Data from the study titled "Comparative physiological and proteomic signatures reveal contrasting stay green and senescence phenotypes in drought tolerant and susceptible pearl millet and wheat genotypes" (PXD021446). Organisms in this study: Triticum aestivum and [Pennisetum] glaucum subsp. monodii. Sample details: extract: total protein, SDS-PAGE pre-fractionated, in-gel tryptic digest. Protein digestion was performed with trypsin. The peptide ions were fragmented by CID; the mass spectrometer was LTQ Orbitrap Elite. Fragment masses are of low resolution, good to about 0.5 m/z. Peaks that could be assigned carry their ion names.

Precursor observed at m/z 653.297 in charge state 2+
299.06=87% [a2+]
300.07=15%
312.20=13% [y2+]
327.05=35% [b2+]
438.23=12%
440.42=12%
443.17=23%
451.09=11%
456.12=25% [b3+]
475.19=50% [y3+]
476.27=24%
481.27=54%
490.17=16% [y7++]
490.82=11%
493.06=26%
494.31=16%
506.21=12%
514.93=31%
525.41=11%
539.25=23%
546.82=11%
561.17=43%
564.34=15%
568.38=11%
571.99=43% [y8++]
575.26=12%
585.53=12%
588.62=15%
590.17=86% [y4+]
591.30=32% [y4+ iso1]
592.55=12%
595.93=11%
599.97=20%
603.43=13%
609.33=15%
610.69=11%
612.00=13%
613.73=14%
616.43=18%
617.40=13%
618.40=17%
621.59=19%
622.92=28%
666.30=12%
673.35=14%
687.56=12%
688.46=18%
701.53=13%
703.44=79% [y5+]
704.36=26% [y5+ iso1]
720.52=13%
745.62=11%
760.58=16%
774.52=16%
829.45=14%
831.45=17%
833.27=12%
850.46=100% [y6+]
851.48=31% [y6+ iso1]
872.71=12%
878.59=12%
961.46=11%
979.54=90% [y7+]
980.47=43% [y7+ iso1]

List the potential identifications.
YYEFLDYHR, 0.99

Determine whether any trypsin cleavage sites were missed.
None present.